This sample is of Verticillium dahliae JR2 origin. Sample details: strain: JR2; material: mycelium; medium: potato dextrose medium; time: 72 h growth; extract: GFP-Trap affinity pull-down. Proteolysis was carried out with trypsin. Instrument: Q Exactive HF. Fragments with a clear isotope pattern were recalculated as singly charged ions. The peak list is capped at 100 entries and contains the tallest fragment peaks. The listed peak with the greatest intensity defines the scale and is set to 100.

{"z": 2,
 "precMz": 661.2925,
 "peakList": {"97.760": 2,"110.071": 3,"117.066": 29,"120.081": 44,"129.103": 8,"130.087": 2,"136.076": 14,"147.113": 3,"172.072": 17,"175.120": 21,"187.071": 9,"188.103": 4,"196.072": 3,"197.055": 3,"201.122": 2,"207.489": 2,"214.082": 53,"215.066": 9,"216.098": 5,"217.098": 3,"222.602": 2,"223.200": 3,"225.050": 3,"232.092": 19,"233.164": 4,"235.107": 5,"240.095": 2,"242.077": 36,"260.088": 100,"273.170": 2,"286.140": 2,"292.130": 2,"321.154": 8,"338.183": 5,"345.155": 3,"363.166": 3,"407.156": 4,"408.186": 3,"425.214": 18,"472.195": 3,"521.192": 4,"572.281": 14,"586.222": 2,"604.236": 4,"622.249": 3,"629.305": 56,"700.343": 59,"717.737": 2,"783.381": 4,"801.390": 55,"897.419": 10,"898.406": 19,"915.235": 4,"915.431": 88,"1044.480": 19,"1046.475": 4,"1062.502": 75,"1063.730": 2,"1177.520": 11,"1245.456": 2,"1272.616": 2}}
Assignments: 175.12 -> y1 +R | 338.18 -> y2 +Y | 425.21 -> y3 +S | 572.28 -> y4 +F | 629.31 -> y5 +G | 700.34 -> y6 +A | 801.39 -> y7 +T | 915.43 -> y8 +N | 1062.50 -> y9 +F | 1177.52 -> y10 +D | 260.09 -> b2 +[+57.0215]-SD | 407.16 -> b3 +F | 622.25 -> b5 +NT | 321.15 -> y2-NH3 | 408.19 -> y3-NH3 | 783.38 -> y7-H2O | 897.42 -> y8-H2O | 898.41 -> y8-NH3 | 1044.48 -> y9-H2O | 242.08 -> b2-H2O | 604.24 -> b5-H2O | 117.07 -> a1 | 232.09 -> a2 | 188.10 -> int(NT-CO) | 216.10 -> int(NT) | 217.10 -> int(FS-H2O) | 235.11 -> int(FS) | 292.13 -> int(GFS) | 345.16 -> int(FNT-H2O) | 363.17 -> int(FNT) | 120.08 -> immonium F | 136.08 -> immonium Y
Rank 1: [+57.0215]-SDFNTAGFSYR
Posterior probability: 90%
Alternatives: none close
Mods: carbamidomethylation on the N-terminus | Calculated mass: 1320.5735 Da | Explained intensity: 82% | Backbone bonds with an ion: 10 of 10 | Source protein: Pyruvate decarboxylase (BJF96_g10023, A0A2J8D0J1) | Species: Verticillium dahliae | Neutral mass: 1320.570 Da